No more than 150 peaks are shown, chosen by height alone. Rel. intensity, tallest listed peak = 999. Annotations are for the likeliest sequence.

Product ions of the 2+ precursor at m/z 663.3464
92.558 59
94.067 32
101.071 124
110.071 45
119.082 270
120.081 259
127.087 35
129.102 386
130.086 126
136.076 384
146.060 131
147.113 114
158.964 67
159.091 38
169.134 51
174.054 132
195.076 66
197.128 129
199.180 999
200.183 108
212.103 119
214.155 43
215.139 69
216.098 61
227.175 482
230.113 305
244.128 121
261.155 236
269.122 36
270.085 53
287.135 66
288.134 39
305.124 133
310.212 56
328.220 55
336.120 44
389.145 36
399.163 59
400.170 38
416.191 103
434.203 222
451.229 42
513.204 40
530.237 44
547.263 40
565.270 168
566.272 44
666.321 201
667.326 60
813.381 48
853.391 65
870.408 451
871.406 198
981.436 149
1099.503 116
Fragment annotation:
ion	m/z
y1 +K	147.113
y2 +N	261.155
y3 +W[Trp->Kynurenin]	451.229
y4 +N	565.270
y5 +T	666.321
y6 +F	813.381
y7 +G	870.408
y9 +TQ	1099.503
b2 +LL	227.175
b3 +T	328.220
y1-H2O	129.102
y1-NH3	130.086
y2-NH3	244.128
y3-NH3	434.203
y4-H2O	547.263
y7-NH3	853.391
y8-NH3	981.436
b3-H2O	310.212
a2	199.180
internal LT-H2O	197.128
internal TQ-H2O	212.103
internal LT	215.139
internal TN	216.098
internal TQ	230.113
internal TQG-H2O	269.122
internal TQG	287.135
internal NW[Trp->Kynurenin]	305.124
imm. Q	101.071
imm. F	120.081
imm. W	159.091
a2 isotope	200.183
y4 isotope	566.272
y5 isotope	667.326
y7 isotope	871.406
Match: LLTQGFTNW[Trp->Kynurenin]NK (prob. 90%)
PTMs: oxidation to kynurenine on W9 | Molecular formula: C60H92N16O18 | Monoisotopic mass: 1324.6776 Da | Matched intensity: 77% | Backbone bonds with an ion: 9 of 10 | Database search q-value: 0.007 | Protein match: SWI/SNF-related matrix-associated actin-dependent regulator of chromatin subfamily A member 5 (SMARCA5, O60264) | Organism: Homo sapiens | Residues the ladder does not order: none

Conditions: Source organism: Homo sapiens. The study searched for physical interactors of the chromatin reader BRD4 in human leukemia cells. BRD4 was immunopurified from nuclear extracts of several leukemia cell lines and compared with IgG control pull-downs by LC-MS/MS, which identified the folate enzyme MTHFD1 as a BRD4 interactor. Recorded for this sample: material: nuclear extract of leukemia cells; treatment: anti-BRD4 pull-down; extract: BRD4 immunopurification, on-bead digest. The proteins were cleaved with trypsin. The spectra come from Q Exactive, and fragmentation was by HCD.